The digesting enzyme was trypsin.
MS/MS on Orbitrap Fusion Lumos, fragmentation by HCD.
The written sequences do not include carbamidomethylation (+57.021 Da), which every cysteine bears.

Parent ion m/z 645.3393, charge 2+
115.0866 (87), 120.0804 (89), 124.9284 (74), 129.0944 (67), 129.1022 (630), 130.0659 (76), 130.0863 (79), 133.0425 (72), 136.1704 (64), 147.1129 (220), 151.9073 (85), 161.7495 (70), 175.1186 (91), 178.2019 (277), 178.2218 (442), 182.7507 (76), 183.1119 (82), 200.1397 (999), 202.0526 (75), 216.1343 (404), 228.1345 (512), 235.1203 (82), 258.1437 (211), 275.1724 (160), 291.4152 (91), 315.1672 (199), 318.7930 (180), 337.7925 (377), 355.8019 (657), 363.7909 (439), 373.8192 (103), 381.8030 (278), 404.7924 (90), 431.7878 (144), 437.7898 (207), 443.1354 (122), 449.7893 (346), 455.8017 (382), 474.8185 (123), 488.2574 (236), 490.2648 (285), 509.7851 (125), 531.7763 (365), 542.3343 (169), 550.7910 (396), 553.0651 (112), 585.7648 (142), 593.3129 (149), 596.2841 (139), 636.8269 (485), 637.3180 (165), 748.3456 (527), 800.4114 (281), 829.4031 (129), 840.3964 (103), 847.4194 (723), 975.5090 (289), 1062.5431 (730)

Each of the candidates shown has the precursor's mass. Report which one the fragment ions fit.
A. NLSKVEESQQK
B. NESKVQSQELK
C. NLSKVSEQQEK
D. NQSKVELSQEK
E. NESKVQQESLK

A; NLSKVEESQQK.

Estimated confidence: high, 99%
Fragment matches:
| m/z | ion |
|---|---|
| 129.1022 | y1-H2O |
| 130.0863 | y1-NH3 |
| 147.1129 | y1 |
| 200.1397 | a2 |
| 216.1343 | int SK |
| 228.1345 | b2 |
| 258.1437 | y2-NH3 |
| 275.1724 | y2 |
| 315.1672 | b3 |
| 488.2574 | y8(2+) |
| 490.2648 | y4 |
| 531.7763 | y9(2+) |
| 542.3343 | b5 |
| 636.8269 | precursor-NH3(2+) |
| 748.3456 | y6 |
| 800.4114 | b7 |
| 829.4031 | y7-H2O |
| 847.4194 | y7 |
| 975.5090 | y8 |
| 1062.5431 | y9 |